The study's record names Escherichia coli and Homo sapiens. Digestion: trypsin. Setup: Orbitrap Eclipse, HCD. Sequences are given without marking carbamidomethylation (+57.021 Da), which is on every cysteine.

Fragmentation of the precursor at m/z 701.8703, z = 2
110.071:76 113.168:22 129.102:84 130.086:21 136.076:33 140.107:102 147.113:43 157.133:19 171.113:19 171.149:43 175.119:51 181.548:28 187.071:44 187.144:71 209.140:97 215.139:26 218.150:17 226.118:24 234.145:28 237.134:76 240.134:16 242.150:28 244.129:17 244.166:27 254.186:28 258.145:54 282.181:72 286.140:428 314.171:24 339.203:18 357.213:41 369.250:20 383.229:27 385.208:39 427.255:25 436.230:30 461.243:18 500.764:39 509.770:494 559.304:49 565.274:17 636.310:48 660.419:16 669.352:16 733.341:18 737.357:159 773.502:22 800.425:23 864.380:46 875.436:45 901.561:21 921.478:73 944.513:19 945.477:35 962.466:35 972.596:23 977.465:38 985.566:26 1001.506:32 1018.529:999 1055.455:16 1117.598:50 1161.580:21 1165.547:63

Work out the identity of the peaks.
175.119: y1 +R; 436.230: y3 +NF; 565.274: y4 +E; 636.310: y5 +A; 737.357: y6 +T; 921.478: y7 +K[Propionyl]; 461.243: y7²⁺; 1018.529: y8 +P; 509.770: y8²⁺; 1117.598: y9 +V; 559.304: y9²⁺; 187.071: b2 +AD; 286.140: b3 +V; 385.208: b4 +V; 1001.506: y8-NH3; 500.764: y8-H2O²⁺; 258.145: a3; 357.213: a4; 254.186: internal PK[Propionyl]-CO; 282.181: internal PK[Propionyl]; 314.171: internal DVV; 383.229: internal PK[Propionyl]T

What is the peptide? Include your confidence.
ADVVPK[Propionyl]TAENFR 90%